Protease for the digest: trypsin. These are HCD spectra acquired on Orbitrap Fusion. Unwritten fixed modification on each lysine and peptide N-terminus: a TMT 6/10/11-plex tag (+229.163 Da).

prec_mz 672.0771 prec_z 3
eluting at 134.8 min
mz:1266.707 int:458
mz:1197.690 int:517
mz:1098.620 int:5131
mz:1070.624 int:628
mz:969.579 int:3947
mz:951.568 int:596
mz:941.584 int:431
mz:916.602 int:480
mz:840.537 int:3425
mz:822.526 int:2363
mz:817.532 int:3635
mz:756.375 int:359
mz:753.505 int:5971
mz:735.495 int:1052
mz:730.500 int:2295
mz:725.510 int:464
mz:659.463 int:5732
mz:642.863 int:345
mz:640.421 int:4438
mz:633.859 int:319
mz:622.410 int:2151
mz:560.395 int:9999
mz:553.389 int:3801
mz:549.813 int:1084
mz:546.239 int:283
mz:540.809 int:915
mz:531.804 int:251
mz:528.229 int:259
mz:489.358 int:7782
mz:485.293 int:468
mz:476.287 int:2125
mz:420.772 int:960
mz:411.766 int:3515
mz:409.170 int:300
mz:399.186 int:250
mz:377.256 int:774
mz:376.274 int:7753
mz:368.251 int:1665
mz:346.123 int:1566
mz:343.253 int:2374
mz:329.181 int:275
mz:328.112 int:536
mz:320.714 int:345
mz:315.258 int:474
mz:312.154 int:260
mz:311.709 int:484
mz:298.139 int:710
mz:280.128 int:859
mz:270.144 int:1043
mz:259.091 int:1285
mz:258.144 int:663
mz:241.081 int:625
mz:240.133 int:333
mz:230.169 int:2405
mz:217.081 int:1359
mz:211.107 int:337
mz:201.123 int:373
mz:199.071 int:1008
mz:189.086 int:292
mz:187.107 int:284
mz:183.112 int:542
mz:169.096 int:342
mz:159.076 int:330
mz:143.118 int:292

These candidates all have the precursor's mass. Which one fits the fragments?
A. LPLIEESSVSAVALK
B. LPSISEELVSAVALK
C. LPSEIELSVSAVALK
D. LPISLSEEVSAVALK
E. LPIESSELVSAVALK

Choice D (LPISLSEEVSAVALK).

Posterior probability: 0.99
Peaks accounted for:
internal SA: 159.076
internal VS-H2O: 169.096
internal IS-H2O: 183.112
internal VS: 187.107
internal SE-CO: 189.086
internal SE-H2O: 199.071
internal IS: 201.123
internal SE: 217.081
tag ion: 230.169
internal VSA-H2O: 240.133
internal EE-H2O: 241.081
internal VSA: 258.144
internal EE: 259.091
a1: 315.258
internal SEE-H2O: 328.112
internal SAVA: 329.181
b1: 343.253
internal SEE: 346.123
y1: 376.274
y2: 489.358
b3: 553.389
y3: 560.395
b4-H2O: 622.410
b4: 640.421
y4: 659.463
a5: 725.510
y5: 730.500
b5-H2O: 735.495
b5: 753.505
y6: 817.532
b6-H2O: 822.526
b6: 840.537
y7: 916.602
a7: 941.584
b7-H2O: 951.568
b7: 969.579
a8: 1070.624
b8: 1098.620
b9: 1197.690
b10-H2O: 1266.707